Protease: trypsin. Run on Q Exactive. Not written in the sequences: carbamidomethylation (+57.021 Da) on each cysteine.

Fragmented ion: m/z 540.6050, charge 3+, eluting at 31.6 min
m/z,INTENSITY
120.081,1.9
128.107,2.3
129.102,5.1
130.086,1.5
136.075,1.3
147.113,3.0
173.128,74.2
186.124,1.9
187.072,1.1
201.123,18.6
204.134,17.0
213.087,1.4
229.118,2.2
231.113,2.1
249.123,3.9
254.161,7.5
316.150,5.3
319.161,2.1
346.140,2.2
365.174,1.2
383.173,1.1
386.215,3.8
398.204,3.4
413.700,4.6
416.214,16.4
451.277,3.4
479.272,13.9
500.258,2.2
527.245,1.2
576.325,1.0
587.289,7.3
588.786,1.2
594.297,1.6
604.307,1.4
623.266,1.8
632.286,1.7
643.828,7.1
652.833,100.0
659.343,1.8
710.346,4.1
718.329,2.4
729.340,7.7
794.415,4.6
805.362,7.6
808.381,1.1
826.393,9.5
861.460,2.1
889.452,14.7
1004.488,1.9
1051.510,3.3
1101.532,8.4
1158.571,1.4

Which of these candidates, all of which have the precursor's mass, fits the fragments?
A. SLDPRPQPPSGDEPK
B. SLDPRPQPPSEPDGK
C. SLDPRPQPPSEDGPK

Option B. How many b and y ions does each candidate match? 13 for A, 16 for B and 14 for C.

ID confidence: confident, 99%
Annotation:
- y1-H2O+, 129.102
- y1-NH3+, 130.086
- y1+, 147.113
- a2+, 173.128
- y2-H2O+, 186.124
- b2+, 201.123
- y2+, 204.134
- DP internal, 213.087
- LD internal, 229.118
- PR internal, 254.161
- b3+, 316.150
- y3+, 319.161
- y7++, 365.174
- y4-H2O+, 398.204
- y8++, 413.700
- y4+, 416.214
- PRPQ internal, 479.272
- y5-H2O+, 527.245
- PRPQP internal, 576.325
- y11++, 604.307
- PPSEPD internal, 623.266
- y6+, 632.286
- y12-H2O++, 643.828
- y12++, 652.833
- y13++, 710.346
- y7+, 729.340
- b7+, 794.415
- y8-H2O+, 808.381
- y8+, 826.393
- y10+, 1051.510